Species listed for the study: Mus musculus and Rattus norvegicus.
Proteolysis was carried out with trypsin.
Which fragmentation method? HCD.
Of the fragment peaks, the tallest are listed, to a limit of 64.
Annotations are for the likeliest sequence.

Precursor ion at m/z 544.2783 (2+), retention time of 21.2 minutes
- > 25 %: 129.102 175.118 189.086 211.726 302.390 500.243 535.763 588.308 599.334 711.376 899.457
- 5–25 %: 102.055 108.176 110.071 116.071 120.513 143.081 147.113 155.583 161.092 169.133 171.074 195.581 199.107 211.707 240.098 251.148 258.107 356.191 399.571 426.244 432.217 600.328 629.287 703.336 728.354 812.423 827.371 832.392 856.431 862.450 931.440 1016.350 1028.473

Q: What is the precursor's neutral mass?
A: Computed: 1086.542 Da. Method: (m/z − 1.00728) × 2.

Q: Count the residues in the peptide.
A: It contains 9 residues.

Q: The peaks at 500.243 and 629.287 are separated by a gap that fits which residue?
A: The spacing of 129.044 matches glutamate (E), whose residue mass is 129.043.

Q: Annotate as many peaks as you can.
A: y(1) +R (175.12) | y(5) (588.31) | y(6) +D (703.34) | y(8) +VE (931.44) | b(4) (500.24) | b(5) +E (629.29) | b(6) +V (728.35) | parent-NH3^2+ (535.76) | Imm-E (102.06)

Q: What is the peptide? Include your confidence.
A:
1) RVEDEVQGR (confidence 99%)
Likely also present: STSTPTSPGPR, charge 2, m/z 544.27; its peaks: b(2) (189.09) | y(4) (426.24) | y(7) (711.38) | y(8) (812.42) | y(9) (899.46)